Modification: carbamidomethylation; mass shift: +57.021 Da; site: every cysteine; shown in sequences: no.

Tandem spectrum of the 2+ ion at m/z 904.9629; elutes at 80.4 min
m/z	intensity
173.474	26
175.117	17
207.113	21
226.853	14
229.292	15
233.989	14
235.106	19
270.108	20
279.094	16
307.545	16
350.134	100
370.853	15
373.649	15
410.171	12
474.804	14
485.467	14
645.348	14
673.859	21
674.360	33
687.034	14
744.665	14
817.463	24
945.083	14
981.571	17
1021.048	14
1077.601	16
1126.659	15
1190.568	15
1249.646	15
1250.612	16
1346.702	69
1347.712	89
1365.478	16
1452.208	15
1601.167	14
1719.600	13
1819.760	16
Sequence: AYDLPGDFLTQALTQR
Reliability: strong
Alternatives: -
Chemical formula: C81H125N21O26 | Theoretical neutral mass: 1807.9105 Da | Mass error: +0.4 ppm | Explained intensity: 54% | Cleavages seen: 7 of 15 | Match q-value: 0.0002 | Protein match: E3 UFM1-protein ligase 1 (Ufl1, Q8CCJ3) | Species: Mus musculus
Labelled peaks: {"y1+": 175.117, "a2+": 207.113, "b2+": 235.106, "internal PGD": 270.108, "b3+": 350.134, "y12++": 673.859, "y12++ isotope": 674.360, "y7+": 817.463, "y9+": 1077.601, "y11+": 1249.646, "y12+": 1346.702, "y12+ isotope": 1347.712}

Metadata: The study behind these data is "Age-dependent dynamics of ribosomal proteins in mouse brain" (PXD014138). Sample from Mus musculus. The sample: strain: CD-1 IGS. The protease used was trypsin. The mass spectrometer used for acquisition was Orbitrap Fusion.